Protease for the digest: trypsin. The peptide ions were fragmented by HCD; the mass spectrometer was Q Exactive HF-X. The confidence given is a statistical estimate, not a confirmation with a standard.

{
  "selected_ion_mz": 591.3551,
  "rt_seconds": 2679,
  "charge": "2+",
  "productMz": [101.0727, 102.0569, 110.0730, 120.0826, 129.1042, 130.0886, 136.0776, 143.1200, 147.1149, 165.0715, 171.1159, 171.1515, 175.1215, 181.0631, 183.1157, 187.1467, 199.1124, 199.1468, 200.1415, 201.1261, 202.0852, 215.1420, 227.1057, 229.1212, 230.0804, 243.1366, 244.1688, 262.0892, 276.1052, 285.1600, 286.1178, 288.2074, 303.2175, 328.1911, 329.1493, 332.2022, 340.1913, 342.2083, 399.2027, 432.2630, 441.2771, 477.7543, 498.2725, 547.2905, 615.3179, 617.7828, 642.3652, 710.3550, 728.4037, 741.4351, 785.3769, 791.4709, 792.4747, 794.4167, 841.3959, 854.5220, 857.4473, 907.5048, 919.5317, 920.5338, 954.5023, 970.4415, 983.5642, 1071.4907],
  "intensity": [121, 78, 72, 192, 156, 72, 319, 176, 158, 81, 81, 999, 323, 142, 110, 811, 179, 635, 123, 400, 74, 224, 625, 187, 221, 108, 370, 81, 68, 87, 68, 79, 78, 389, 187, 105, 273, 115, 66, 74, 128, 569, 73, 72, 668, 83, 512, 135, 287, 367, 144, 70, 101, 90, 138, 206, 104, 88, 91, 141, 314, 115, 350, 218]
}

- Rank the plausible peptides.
  VVELVGNNLPK (almost certain)

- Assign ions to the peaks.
  - 102.0569: E immonium
- 129.1042: y1-H2O
- 130.0886: y1-NH3
- 147.1149: y1
- 171.1515: a2
- 199.1468: b2
- 244.1688: y2
- 286.1178: int GNN
- 328.1911: b3
- 342.2083: int VEL
- 399.2027: int GNNL
- 441.2771: b4
- 642.3652: y6
- 741.4351: y7
- 854.5220: y8
- 920.5338: b9-H2O
- 983.5642: y9